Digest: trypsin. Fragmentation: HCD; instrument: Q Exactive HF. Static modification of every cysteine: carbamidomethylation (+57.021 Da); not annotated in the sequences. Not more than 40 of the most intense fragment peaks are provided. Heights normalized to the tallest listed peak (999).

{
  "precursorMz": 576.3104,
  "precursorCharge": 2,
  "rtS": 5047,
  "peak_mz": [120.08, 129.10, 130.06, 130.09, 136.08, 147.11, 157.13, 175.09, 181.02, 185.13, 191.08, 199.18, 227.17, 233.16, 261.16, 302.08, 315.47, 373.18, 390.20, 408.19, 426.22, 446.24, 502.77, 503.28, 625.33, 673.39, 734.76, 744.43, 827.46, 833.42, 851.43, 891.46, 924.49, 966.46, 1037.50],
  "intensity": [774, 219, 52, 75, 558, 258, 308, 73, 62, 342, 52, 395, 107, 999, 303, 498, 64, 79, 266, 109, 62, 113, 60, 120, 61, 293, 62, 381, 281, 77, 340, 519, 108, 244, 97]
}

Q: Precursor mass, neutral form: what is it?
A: The expression (m/z − 1.00728) × 2 evaluates to 1150.606 Da.

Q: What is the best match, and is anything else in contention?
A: {"FIM[+15.9949]AGIINEK": "confident, 99%"}

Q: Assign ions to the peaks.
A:
| m/z | ion |
|---|---|
| 120.08 | imm F |
| 129.10 | y1-H2O |
| 130.09 | y1-NH3 |
| 147.11 | y1 |
| 199.18 | int. II-CO |
| 227.17 | int. II |
| 233.16 | a2 |
| 261.16 | b2 |
| 390.20 | y3 |
| 408.19 | b3 |
| 446.24 | y8 2+ |
| 502.77 | y9 2+ |
| 503.28 | y4 |
| 673.39 | y6 |
| 744.43 | y7 |
| 827.46 | y8-CH4SO |
| 891.46 | y8 |

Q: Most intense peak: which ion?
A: The ion at m/z 233.16 is a2, corresponding to the first 2 residues (FI), charge 1+, minus CO.

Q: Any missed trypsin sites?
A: None were missed.

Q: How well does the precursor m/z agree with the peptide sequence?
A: m/z (calc) = 576.3101; error = +0.5 ppm.

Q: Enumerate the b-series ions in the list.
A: b2 and b3.